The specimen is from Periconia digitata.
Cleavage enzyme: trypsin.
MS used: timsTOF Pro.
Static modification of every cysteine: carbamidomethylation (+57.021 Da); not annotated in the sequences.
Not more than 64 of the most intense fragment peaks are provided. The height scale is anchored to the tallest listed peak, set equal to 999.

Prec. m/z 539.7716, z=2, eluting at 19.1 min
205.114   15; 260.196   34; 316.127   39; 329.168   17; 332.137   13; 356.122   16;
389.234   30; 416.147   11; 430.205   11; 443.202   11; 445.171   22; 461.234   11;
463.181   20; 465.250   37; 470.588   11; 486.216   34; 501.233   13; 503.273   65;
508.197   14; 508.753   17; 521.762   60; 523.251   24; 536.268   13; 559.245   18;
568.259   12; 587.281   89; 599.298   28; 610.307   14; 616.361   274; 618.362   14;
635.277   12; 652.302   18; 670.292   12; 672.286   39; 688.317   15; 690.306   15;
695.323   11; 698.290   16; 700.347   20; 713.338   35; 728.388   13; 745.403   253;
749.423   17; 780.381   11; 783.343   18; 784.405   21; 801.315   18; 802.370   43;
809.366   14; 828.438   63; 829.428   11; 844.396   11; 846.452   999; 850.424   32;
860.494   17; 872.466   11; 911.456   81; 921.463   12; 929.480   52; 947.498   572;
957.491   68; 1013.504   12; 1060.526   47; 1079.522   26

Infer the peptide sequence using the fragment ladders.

Precursor at m/z 539.7716 and 2+, hence neutral mass 1077.529 Da.

The y-ion series, read from the C-terminus, with a start of 19.018 (water plus a proton):
y2 260.196: +241.178 = perhaps K + L/I (order unknown)
y3 389.234: +129.038 = E
y4 503.273: +114.039 = N
y5 616.361: +113.088 = L/I
y6 745.403: +129.042 = E
y7 846.452: +101.049 = T
y8 947.498: +101.046 = T
Intact peptide (MH+) less the final y ion: 131.04 = M

b ions: N-terminus first, starting mass one proton (1.007):
b ion 463.181: +462.174 = an unassigned stretch
b ion 690.306: +227.125 = perhaps A + R, or L/I + N, or Q + V (order unknown)
From the final b ion to the full peptide (MH+, water subtracted): 370.22 = an unassigned stretch

What the steps support is MTTELNE<241.178>; they leave the rest open. L stands for leucine or isoleucine, which have the same mass.

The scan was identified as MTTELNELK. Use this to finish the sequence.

Gap 241.178 -> LK (241.179)
Peptide mass: 1077.538 Da (calculated).

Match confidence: 0.99
Interpreted peaks:
y2: 260.196
b3-H2O: 316.127
y3: 389.234
b4-H2O: 445.171
b4: 463.181
y8-H2O++: 465.250
ELNE internal: 486.216
y4: 503.273
y5: 616.361
b6: 690.306
y6: 745.403
y7-H2O: 828.438
y7-NH3: 829.428
y7: 846.452
y8-H2O: 929.480
y8: 947.498